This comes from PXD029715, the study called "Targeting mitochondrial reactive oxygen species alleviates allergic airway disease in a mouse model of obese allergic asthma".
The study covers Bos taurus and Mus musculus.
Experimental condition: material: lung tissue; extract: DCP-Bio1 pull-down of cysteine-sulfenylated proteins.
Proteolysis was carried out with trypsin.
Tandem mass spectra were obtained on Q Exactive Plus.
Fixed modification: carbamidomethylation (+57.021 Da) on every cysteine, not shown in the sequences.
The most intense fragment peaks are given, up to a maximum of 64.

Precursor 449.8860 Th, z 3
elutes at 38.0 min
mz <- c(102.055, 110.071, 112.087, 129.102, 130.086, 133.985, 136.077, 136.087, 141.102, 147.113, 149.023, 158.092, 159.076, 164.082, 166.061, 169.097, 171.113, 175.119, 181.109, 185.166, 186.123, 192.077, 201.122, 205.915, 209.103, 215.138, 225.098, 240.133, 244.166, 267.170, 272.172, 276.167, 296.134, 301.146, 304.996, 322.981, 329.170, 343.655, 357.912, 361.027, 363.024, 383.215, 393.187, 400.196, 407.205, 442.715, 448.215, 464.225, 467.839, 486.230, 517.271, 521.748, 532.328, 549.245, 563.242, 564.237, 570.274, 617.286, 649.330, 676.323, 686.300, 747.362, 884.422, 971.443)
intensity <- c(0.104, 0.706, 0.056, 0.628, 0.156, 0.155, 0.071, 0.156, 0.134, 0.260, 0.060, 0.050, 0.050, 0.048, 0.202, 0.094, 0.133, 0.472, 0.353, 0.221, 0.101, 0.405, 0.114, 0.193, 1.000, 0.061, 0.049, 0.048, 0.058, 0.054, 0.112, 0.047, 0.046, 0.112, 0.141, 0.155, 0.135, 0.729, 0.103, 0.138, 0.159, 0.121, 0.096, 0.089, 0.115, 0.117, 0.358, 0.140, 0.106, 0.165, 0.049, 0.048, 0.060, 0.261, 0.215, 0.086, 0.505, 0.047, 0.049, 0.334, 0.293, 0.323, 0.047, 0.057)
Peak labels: immonium E = 102.055; immonium H = 110.071; immonium R-17 = 112.087; int(PA-28) = 141.102; y1-17 = 158.092; int(AS) = 159.076; int(PA) = 169.097; y1 = 175.119; a2 = 181.109; b2 = 209.103; int(SH) = 225.098; int(ASH) = 296.134; b6^2+ = 301.146; int(HPAS) = 393.187; y8^2+ = 442.715; y4 = 448.215; b5 = 464.225; y9^2+ = 486.230; y10^2+ = 521.748; y5 = 563.242; y11^2+ = 570.274; y6 = 676.323; y7 = 747.362; y8 = 884.422
First choice: AHPASHAIDGSER - 99%
Chemical formula: C55H86N20O20
Calculated monoisotopic mass: 1346.6327 Da
Error: +2.6 ppm
Explained intensity: 47%
Bond coverage: 9 of 12
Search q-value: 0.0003
Protein match: Laminin subunit alpha-3 (Lama3, Q61789)
Species: Mus musculus
Precursor neutral mass: 1346.636 Da
Residues the ladder does not order: A1-H2, G10-E12